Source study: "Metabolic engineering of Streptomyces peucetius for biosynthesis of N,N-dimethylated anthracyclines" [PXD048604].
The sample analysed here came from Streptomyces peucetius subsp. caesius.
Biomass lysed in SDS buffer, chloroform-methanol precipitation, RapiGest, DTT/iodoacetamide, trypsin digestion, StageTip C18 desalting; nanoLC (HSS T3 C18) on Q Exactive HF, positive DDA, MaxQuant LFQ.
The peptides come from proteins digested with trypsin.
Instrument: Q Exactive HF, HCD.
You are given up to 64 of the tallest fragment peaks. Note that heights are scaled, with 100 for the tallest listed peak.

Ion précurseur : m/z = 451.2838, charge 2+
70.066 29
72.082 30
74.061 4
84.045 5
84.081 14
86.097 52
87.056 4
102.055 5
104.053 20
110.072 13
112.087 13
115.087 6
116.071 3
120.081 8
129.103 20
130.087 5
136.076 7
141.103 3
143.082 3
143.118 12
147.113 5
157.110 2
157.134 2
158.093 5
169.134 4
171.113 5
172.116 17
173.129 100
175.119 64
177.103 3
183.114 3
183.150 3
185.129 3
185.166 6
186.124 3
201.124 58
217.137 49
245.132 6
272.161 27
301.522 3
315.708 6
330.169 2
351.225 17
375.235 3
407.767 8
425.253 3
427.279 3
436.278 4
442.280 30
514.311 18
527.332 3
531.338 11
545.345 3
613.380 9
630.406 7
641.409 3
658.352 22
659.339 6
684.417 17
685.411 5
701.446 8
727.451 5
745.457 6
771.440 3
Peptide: SLAVSLRR
Reliability: 99%
PTMs: none; Formula: C38H72N14O11; Share of listed intensity explained: 62%; Bond coverage: 5 of 7; Source protein: FxSxx-COOH system tetratricopeptide repeat protein (fxsT, A0ABY6I2X8); Location: 1091-1098; Taxon: Streptomyces peucetius; Order not fixed by the main ion series: S5-R7
Peaks accounted for: a2 at 173.13 | y1 at 175.12 | b2 at 201.12 | immonium L/I at 86.10 | immonium V at 72.08 | prec-H2O^2+ at 442.28 | b3 at 272.16 | y4-NH3 at 514.31 | y6^2+ at 351.23 | y6-NH3 at 684.42 | immonium R-NH3 at 112.09 | int(AV-CO) at 143.12 | y4 at 531.34 | y5-NH3 at 613.38 | y7^2+ at 407.77 | y6 at 701.45 | y5 at 630.41 | y5^2+ at 315.71 | int(AV) at 171.11 | b7 at 727.45 | y1-NH3 at 158.09 | y3-NH3 at 427.28 | int(LA) at 185.13 | b2-H2O at 183.11 | int(LA-CO) at 157.13 | y1-H2O at 157.11